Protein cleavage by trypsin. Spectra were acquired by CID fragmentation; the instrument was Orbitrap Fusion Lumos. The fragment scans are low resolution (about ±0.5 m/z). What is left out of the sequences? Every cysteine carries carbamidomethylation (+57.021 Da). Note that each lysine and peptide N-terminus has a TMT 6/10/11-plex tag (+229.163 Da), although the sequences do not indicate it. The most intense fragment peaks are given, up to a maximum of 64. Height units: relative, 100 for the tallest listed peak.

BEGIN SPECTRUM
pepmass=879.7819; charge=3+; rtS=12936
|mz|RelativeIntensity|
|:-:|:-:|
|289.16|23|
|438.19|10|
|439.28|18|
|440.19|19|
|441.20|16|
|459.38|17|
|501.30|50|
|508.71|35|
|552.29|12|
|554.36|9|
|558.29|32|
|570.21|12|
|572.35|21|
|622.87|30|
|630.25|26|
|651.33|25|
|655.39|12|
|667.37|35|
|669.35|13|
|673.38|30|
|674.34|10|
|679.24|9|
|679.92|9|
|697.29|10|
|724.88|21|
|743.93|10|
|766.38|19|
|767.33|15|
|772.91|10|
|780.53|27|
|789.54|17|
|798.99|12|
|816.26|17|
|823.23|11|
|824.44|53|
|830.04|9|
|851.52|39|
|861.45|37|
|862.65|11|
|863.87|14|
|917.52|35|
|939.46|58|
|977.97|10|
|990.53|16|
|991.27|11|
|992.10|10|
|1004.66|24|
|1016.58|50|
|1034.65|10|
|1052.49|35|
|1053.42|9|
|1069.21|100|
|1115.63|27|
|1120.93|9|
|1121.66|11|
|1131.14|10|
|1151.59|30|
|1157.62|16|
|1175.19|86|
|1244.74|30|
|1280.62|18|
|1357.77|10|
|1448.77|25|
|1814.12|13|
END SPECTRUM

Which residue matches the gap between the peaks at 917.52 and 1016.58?
The peaks are 99.06 apart, matching valine (V) with residue mass 99.07.

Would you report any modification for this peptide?
None.

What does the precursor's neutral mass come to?
That works out to 2636.324 Da: (m/z − 1.00728) × 3.

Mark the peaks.
y3 289.16; b6²⁺ or y13-H2O³⁺ 459.38; y5 501.30; y14³⁺ or b7²⁺ 508.71; b3-H2O 554.36; b3 572.35; b9²⁺ 622.87; y6 630.25; b4-H2O 655.39; b4 673.38; b4 iso1 674.34; y13²⁺ 697.29; b11²⁺ 743.93; y7 767.33; y8 824.44; b6 917.52; y9 939.46; b16²⁺ 1004.66; b7 1016.58; y10 1052.49; y10 iso1 1053.42; b17²⁺ 1069.21; b8 1115.63; y11 1151.59; b19²⁺ 1175.19; b9 1244.74; y12 1280.62; b10 1357.77; b14 1814.12

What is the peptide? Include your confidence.
DVQTPFVVELEVLDGHEPDGGR (confidence 99%)

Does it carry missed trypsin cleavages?
No missed cleavages.